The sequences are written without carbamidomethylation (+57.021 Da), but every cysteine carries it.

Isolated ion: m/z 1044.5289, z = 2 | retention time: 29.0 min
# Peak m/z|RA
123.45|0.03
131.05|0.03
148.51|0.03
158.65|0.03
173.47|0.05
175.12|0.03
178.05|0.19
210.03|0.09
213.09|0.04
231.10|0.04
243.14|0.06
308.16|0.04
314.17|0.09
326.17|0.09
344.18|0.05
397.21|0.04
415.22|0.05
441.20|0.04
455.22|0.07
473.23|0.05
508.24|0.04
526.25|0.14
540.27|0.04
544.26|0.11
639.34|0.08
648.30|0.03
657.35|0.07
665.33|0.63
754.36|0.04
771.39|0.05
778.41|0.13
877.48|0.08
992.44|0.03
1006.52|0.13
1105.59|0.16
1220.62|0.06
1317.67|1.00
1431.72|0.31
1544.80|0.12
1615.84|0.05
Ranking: {"ETLEALNPDVEVIPYTER": "very high"}
Modified residues: none
Theoretical neutral mass: 2087.0423 Da
Matched intensity: 86%
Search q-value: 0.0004
Neutral mass: 2087.043 Da
Assigned peaks:
y1: 175.12
y5: 665.33
y6: 778.41
y7: 877.48
y8: 1006.52
y9: 1105.59
y10: 1220.62
y11: 1317.67
y12: 1431.72
y13: 1544.80
y14: 1615.84
b2: 231.10
b3: 344.18
b4: 473.23
b5: 544.26
b6: 657.35
b7: 771.39
y5-NH3: 648.30
b2-H2O: 213.09
b3-H2O: 326.17
b4-H2O: 455.22
b5-H2O: 526.25
b6-H2O: 639.34
b7-NH3: 754.36
internal LE: 243.14
internal LEA: 314.17
internal TLEA: 415.22
internal PDVE: 441.20
internal PDVEV: 540.27

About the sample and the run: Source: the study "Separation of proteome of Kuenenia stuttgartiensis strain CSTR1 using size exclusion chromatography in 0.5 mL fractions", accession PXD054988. Species of origin: Candidatus Kuenenia stuttgartensis. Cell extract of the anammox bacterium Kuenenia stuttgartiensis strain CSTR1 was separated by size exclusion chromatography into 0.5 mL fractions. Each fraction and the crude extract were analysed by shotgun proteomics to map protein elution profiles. Enzyme: trypsin. Run on Orbitrap Fusion, fragmented with HCD.